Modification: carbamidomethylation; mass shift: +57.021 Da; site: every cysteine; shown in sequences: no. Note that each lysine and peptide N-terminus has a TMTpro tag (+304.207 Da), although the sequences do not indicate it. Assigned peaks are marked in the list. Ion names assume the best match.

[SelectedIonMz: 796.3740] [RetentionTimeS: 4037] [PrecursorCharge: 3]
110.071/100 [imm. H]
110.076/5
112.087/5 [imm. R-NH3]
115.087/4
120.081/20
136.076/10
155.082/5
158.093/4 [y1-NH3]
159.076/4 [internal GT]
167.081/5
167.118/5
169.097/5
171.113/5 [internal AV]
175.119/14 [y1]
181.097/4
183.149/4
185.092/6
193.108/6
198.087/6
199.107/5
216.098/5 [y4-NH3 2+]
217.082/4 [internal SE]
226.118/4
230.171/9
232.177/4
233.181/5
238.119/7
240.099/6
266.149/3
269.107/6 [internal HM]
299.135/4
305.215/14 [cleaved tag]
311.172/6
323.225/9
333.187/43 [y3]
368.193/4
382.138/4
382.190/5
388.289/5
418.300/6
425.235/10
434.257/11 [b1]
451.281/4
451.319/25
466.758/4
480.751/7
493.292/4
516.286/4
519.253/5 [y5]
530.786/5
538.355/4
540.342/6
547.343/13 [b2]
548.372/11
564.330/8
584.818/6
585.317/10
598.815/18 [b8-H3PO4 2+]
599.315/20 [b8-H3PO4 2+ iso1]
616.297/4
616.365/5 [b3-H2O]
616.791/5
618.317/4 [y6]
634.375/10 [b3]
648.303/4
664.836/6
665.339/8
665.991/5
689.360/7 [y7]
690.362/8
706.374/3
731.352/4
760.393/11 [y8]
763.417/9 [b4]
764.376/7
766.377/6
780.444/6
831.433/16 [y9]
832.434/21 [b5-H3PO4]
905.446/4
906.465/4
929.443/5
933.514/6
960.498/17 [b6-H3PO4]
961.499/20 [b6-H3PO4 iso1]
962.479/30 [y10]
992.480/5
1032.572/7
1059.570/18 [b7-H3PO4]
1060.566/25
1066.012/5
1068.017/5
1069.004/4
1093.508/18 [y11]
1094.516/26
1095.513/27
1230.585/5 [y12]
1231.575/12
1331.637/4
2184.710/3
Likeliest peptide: ELSES(+79.97)QVHMMAAAVADGTR
Estimated probability: 0.99
Modifications: phosphorylation on S5
Molecular formula: C89[13C]7H161N26[15N]2O36PS2
Intensity explained: 49%
Bond coverage: 14 of 18
Protein match: A-kinase anchor protein 12 (AKAP12, Q02952)
Organism: Homo sapiens
Neutral mass: 2386.100 Da
Order not shown by the fragments: S5-V7, A15-D16, G17-T18

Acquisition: The material is from Homo sapiens. Sample conditions: strain: HEC-50B; material: cells; time: 12 days culture; extract: phosphopeptides (Fe-NTA enrichment); mixed conditions: wild type and MAPK14 knockout, 2D monolayer and 3D spheroid; fraction: 2. Protein cleavage by trypsin. Fragment spectra were generated by HCD and measured on Orbitrap Exploris 480.